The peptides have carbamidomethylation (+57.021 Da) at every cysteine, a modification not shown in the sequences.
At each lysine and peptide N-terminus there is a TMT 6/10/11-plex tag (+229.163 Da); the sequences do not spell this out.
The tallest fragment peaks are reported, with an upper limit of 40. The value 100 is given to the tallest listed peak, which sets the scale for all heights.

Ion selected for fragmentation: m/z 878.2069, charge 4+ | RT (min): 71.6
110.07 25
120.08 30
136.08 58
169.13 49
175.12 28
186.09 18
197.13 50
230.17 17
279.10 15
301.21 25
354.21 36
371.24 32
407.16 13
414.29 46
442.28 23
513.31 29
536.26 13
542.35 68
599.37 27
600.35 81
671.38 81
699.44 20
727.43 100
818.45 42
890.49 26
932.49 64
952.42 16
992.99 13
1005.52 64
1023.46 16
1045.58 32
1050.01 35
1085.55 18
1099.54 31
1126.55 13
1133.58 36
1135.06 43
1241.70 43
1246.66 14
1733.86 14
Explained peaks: immonium H (110.07); immonium F (120.08); immonium Y (136.08); internal-PV-CO (169.13); y1+ (175.12); internal-QG (186.09); internal-PV (197.13); cleaved tag (230.17); internal-YD (279.10); b1+ (301.21); y3-NH3+ (354.21); y3+ (371.24); internal-QYD (407.16); b2+ (414.29); y4+ (442.28); y5+ (513.31); b3+ (542.35); b4+ (599.37); y6+ (600.35); y7+ (671.38); a5+ (699.44); b5+ (727.43); y8+ (818.45); b6+ (890.49); y9+ (932.49); b17++ (992.99); b7+ (1005.52); y10+ (1045.58); b19++ (1050.01); b20++ (1099.54); b21-NH3++ (1126.55); b8+ (1133.58); b21++ (1135.06); y12+ (1241.70); b9+ (1246.66); b15+ (1733.86)
ID: AIQGQYDQLGGSSQAHNGGVAPVLNFASAAPVR (almost certain)
Formula: C150[13C]4H242N45[15N]O48
Mass error: -0.8 ppm
Share of listed intensity explained: 96%
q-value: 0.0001
Source protein: RE40518p (TwdlM, Q9VBE2)
Position in protein: 236-268
Order not fixed by the main ion series: G10-A15, H16-N17, P22-V23, P31-V32

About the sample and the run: The analysed material came from Drosophila melanogaster. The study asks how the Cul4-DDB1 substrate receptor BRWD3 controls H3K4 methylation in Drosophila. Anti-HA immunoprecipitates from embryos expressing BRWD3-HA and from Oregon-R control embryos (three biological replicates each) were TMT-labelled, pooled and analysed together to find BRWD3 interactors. Sample details: material: embryos; time: 18-24 h after egg laying; extract: anti-HA immunoprecipitation; mixed conditions: BRWD3-HA IP and Oregon-R control IP, 3 replicates each. The peptides result from digestion with trypsin. Fragmentation: HCD; instrument: Orbitrap Fusion.